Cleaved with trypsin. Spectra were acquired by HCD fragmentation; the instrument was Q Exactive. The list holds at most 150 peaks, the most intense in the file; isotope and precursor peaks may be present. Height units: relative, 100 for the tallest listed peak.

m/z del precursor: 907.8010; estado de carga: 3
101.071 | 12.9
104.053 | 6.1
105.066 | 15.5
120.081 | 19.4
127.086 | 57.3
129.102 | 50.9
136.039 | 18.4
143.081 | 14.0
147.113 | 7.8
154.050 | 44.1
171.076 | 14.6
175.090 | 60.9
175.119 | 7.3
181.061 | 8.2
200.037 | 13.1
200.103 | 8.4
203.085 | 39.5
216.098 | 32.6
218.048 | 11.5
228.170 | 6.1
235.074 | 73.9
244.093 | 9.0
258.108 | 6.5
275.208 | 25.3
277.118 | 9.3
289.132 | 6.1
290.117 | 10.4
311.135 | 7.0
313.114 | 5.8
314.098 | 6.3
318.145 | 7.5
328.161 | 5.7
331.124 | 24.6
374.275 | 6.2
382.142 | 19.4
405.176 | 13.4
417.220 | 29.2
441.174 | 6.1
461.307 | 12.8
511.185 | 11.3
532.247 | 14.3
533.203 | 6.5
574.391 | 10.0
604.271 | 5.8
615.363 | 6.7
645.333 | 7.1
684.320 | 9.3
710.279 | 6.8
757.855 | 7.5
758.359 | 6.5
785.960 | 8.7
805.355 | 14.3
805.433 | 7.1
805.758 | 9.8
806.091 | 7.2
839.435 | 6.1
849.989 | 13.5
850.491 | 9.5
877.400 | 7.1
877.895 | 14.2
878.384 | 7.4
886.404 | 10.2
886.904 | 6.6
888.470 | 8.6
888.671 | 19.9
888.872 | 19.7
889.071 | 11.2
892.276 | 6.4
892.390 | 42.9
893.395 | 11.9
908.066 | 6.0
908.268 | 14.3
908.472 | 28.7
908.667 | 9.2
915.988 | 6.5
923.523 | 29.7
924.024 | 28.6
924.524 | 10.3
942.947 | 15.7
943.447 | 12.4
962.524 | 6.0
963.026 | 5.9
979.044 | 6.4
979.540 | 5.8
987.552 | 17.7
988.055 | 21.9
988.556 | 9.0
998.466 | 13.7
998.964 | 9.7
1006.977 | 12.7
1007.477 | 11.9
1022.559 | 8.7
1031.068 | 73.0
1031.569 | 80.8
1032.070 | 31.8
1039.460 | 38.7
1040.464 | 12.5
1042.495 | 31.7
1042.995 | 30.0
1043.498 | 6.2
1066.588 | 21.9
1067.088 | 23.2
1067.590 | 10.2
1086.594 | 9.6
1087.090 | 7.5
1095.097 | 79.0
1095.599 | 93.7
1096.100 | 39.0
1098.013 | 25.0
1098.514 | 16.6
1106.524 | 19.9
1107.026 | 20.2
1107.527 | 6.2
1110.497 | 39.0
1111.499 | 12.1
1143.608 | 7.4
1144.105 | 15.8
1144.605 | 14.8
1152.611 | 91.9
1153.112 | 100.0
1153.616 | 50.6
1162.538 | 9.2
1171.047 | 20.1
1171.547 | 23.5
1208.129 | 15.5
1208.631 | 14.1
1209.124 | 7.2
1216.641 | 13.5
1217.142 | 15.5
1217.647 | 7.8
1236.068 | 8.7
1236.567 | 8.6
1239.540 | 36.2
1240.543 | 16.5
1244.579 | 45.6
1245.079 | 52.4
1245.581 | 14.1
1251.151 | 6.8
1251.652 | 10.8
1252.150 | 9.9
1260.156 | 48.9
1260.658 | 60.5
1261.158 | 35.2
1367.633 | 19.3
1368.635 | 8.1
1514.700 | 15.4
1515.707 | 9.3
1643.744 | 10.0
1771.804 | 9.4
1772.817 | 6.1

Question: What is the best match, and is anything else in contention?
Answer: AMSQDGASQFQEVIRQELELSVKK
ID confidence: near certain

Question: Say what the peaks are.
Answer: 147.113 y_1 | 275.208 y_2 | 374.275 y_3 | 461.307 y_4 | 574.391 y_5 | 615.363 y_10 2+ | 785.960 y_13 2+ | 849.989 y_14 2+ | 923.523 y_15 2+ | 987.552 y_16 2+ | 1031.068 y_17 2+ | 1066.588 y_18 2+ | 1095.097 y_19 2+ | 1152.611 y_20 2+ | 1216.641 y_21 2+ | 1260.156 y_22 2+ | 203.085 b_2 | 290.117 b_3 | 533.203 b_5 | 129.102 y_1-H2O | 979.044 y_16-NH3 2+ | 1022.559 y_17-NH3 2+ | 1086.594 y_19-NH3 2+ | 1143.608 y_20-H2O 2+ | 1144.105 y_20-NH3 2+ | 1208.129 y_21-NH3 2+ | 1251.151 y_22-H2O 2+ | 175.090 a_2 | 216.098 int GAS | 244.093 int DGA | 313.114 int SQD-H2O | 331.124 int SQD | 405.176 int FQE | 101.071 imm. Q | 104.053 imm. M | 120.081 imm. F | 850.491 y_14 2+ isotope | 924.024 y_15 2+ isotope | 924.524 y_15 2+ 2nd isotope | 979.540 y_16-NH3 2+ isotope | 988.055 y_16 2+ isotope | 988.556 y_16 2+ 2nd isotope | 1031.569 y_17 2+ isotope | 1032.070 y_17 2+ 2nd isotope | 1067.088 y_18 2+ isotope | 1067.590 y_18 2+ 2nd isotope | 1087.090 y_19-NH3 2+ isotope | 1095.599 y_19 2+ isotope | 1096.100 y_19 2+ 2nd isotope | 1144.605 y_20-NH3 2+ isotope | 1153.112 y_20 2+ isotope | 1153.616 y_20 2+ 2nd isotope | 1208.631 y_21-NH3 2+ isotope | 1209.124 y_21-NH3 2+ 2nd isotope | 1217.142 y_21 2+ isotope | 1217.647 y_21 2+ 2nd isotope | 1251.652 y_22-H2O 2+ isotope | 1252.150 y_22-H2O 2+ 2nd isotope | 1260.658 y_22 2+ isotope | 1261.158 y_22 2+ 2nd isotope

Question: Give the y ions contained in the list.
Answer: y1, y2, y3, y4, y5, y10, y13, y14, y15, y16, y17, y18, y19, y20, y21 and y22.

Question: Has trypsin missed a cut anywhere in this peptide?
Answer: The peptide has 2, after R15 and K23.

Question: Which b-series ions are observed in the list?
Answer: b2, b3 and b5.